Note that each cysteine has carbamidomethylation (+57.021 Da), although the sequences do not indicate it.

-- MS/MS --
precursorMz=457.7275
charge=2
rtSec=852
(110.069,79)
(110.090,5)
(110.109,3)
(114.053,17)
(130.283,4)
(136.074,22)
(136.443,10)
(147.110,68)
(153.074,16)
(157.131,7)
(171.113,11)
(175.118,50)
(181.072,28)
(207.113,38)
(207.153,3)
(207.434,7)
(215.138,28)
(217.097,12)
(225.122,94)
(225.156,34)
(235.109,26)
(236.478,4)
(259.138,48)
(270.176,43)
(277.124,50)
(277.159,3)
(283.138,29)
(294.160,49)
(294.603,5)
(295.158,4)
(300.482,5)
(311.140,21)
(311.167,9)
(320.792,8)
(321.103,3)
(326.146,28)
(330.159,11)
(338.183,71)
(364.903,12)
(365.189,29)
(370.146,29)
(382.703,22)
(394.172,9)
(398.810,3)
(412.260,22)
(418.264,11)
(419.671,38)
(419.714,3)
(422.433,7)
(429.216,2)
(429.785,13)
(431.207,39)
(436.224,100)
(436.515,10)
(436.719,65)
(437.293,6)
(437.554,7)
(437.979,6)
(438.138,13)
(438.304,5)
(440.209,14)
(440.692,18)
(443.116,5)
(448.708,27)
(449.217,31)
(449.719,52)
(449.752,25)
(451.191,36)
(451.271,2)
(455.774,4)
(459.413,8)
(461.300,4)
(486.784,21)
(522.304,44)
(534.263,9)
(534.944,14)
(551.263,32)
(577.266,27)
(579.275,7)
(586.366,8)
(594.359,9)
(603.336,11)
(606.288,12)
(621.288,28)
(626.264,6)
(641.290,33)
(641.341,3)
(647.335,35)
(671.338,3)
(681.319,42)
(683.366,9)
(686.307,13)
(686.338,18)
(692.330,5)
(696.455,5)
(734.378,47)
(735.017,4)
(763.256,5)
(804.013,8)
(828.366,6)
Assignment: (+43.01)-HLAPDYR
Reliability: moderate, 70%
Precursor neutral mass: 913.440 Da
What each peak is:
- 110.069: imm(H)
- 136.074: imm(Y)
- 153.074: a1
- 175.118: y1
- 181.072: b1
- 294.160: b2
- 338.183: y2
- 365.189: b3
- 449.217: parent-NH3^2
- 577.266: b5
- 621.288: y5
- 734.378: y6

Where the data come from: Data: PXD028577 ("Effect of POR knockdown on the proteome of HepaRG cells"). The sample material stems from Homo sapiens. The sample: strain: HepaRG; material: differentiated HepaRG cells. Digestion was done with trypsin. Mass spectrometer used: 6550 iFunnel Q-TOF LC/MS.